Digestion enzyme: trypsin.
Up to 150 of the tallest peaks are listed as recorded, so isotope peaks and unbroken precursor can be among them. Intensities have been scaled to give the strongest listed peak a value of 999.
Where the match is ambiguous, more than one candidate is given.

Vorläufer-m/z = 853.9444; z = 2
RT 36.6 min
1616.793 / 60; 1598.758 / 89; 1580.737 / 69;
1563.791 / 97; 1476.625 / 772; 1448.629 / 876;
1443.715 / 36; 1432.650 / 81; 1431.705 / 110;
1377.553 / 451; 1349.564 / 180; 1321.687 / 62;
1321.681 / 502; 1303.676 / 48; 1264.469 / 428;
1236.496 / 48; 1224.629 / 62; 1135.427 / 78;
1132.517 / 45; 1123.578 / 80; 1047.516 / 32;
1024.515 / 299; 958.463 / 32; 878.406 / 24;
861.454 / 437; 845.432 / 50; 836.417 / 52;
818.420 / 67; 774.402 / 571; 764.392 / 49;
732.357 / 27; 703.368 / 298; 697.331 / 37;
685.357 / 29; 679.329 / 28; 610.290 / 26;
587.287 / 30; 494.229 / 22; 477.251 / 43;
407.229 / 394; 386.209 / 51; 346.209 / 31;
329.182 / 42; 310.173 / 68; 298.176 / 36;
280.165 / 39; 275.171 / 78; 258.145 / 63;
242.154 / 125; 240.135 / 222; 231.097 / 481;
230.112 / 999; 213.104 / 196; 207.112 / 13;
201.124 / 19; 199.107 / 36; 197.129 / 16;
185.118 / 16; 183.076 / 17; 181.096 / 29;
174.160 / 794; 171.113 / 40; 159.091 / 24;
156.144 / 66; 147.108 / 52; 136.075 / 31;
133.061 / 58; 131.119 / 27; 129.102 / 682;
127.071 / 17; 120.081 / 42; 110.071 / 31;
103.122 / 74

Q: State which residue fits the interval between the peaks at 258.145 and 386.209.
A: The two peaks differ by 128.064; this matches glutamine (Q), residue mass 128.059.

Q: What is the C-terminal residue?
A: Lysine (K).

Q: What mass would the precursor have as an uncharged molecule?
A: Taking the proton mass 1.00728 off the m/z and then multiplying by 2 gives 1705.874 Da.

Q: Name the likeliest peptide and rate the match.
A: GSIQPTVYPSSLMAQK (99%)

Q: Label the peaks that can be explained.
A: 275.17 [y2 +QK]; 346.21 [y3 +A]; 477.25 [y4 +M]; 764.39 [y7 +SSL]; 861.45 [y8 +P]; 1024.52 [y9 +Y]; 1123.58 [y10 +V]; 1224.63 [y11 +T]; 1321.68 [y12 +P]; 258.15 [b3 +GSI]; 386.21 [b4 +Q]; 129.10 [y1-H2O]; 329.18 [y3-NH3]; 1303.68 [y12-H2O]; 240.14 [b3-H2O]; 845.43 [prec-NH3^2+]; 136.08 [Imm-Y]

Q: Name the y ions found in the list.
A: y2, y3, y4, y7, y8, y9, y10, y11 and y12.

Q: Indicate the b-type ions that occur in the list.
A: b3 and b4.